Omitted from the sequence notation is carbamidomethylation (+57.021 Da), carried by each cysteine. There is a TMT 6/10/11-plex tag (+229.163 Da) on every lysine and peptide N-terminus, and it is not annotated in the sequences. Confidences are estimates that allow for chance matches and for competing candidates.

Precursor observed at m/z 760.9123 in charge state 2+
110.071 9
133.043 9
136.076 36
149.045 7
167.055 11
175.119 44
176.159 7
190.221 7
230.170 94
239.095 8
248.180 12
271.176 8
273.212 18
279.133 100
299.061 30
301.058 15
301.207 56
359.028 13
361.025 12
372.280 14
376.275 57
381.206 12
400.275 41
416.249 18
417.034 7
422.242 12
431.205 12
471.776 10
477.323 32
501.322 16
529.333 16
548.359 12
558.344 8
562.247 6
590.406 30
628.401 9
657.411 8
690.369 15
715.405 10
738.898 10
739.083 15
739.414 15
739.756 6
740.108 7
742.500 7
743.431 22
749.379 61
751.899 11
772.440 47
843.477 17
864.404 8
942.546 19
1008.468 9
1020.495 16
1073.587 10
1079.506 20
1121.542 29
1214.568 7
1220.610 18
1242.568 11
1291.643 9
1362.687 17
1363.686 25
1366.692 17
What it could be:
#1 AVTGVDAVMCLR: 99%
Monoisotopic mass: 1519.8054 Da
Precursor error: +3.1 ppm
Backbone bonds with an ion: 10 of 11
From protein: Aspartate carbamoyltransferase (pyrB, A0ABX6NJ78)
Residues: 218-229
Order not fixed by the main ion series: C10-L11
Peak annotations: 133.043 = imm C(cam), 175.119 = y1, 230.170 = cleaved tag, 271.176 = y2-17, 273.212 = a1, 301.207 = b1, 372.280 = a2, 400.275 = b2, 431.205 = y3-17, 501.322 = b3, 558.344 = b4, 562.247 = y4-17, 657.411 = b5, 749.379 = y6, 751.899 = precursor-18^2, 772.440 = b6, 843.477 = b7, 864.404 = y7, 942.546 = b8, 1020.495 = y9, 1073.587 = b9, 1121.542 = y10, 1220.610 = y11

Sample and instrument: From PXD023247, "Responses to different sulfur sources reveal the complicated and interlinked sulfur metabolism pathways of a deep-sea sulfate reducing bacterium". Origin (species): Oceanidesulfovibrio marinus. Conditions of this sample: run type: fraction series; strain: CS1; material: cells. The proteins had been digested by trypsin. MS instrument: Q Exactive Plus | fragmentation: HCD.